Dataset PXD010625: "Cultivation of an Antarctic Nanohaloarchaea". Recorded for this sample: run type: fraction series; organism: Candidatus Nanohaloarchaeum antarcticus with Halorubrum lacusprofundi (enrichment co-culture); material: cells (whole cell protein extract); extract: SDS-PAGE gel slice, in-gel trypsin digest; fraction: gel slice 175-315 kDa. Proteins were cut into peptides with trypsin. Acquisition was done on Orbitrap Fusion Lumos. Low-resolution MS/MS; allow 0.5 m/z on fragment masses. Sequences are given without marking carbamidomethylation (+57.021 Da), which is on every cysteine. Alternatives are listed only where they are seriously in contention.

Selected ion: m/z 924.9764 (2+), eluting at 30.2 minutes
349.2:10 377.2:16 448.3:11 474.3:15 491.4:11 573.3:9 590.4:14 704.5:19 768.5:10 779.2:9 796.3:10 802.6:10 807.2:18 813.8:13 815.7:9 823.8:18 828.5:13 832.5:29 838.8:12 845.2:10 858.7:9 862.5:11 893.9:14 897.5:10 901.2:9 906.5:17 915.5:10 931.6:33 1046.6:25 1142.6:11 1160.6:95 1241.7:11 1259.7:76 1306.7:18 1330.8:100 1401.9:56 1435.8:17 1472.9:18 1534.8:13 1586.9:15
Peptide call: VYNAAAVNDVQSTELVR (confidence 99%)
Calculated monoisotopic mass: 1847.9377 Da
Precursor mass error: +0.3 ppm
Matched intensity: 67%
Measured neutral mass: 1847.938 Da
Marked peaks: a3 (349.2); b3 (377.2); b4 (448.3); a5 (491.4); b6-NH3 (573.3); b6 (590.4); y6 (704.5); y7 (832.5); y8 (931.6); y9 (1046.6); y10-H2O (1142.6); y10 (1160.6); y11-H2O (1241.7); y11 (1259.7); y12 (1330.8); y13 (1401.9); y14 (1472.9); y15 (1586.9)